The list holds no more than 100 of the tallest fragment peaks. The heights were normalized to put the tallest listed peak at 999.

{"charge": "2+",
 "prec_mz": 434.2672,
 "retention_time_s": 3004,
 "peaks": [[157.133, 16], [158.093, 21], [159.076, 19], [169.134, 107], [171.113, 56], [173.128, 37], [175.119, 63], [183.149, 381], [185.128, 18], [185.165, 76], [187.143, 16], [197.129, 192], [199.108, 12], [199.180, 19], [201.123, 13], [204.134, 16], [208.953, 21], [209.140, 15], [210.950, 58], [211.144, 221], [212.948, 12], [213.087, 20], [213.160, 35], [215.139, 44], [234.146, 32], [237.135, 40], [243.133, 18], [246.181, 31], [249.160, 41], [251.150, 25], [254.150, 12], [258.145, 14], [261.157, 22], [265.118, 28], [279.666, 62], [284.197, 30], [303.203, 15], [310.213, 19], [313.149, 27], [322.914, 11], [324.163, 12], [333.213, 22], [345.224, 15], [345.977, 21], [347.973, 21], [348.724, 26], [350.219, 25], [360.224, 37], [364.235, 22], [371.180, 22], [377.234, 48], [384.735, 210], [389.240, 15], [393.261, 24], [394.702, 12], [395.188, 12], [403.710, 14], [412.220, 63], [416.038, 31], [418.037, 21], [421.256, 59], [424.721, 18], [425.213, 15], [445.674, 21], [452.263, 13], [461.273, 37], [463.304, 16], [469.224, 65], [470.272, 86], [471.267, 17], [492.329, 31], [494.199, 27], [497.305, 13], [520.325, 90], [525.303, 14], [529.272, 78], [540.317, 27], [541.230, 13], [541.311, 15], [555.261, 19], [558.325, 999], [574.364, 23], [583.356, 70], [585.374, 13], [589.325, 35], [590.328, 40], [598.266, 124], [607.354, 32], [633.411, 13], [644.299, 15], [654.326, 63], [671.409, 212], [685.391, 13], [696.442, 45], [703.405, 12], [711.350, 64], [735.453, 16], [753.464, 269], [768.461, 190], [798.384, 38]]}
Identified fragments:
558.325  y(6)
671.409  y(7)
384.735  y(8)^2
197.129  b(2)
768.461  y(8)
169.134  a(2)
412.220  int PTGGV
279.666  y(6)^2
360.224  y(4)
461.273  y(5)
246.181  y(2)
313.149  int PTGG
540.317  y(6)-H2O
310.213  b(3)
303.203  y(3)
Plausible peptides:
#1 VPLPTGGVK	high
Modifications: none
Calculated monoisotopic mass: 866.5226 Da
Protein match: Glycolate oxidase iron-sulfur subunit (glpC, O67558)
Protein's organism: Aquifex aeolicus
Residues whose order the peaks leave open: V8-K9
Further peaks fit a co-eluting peptide: IGLLHVSK (2+), giving b(2) 171.113, y(2) 234.146, b(3) 284.197, y(3) 333.213, y(4) 470.272, y(5) 583.356, b(6) 633.411, y(6) 696.442, y(7) 753.464

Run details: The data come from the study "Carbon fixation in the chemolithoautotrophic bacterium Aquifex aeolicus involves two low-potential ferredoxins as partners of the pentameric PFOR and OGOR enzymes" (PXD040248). Species: Aquifex aeolicus. The sample: strain: VF5; material: cells; medium: SME mineral medium with thiosulfate under H2/CO2; time: late exponential phase; extract: total protein extract (5% SDS), S-Trap digestion. Digestion enzyme: trypsin. Instrument = Q Exactive; fragmentation = HCD.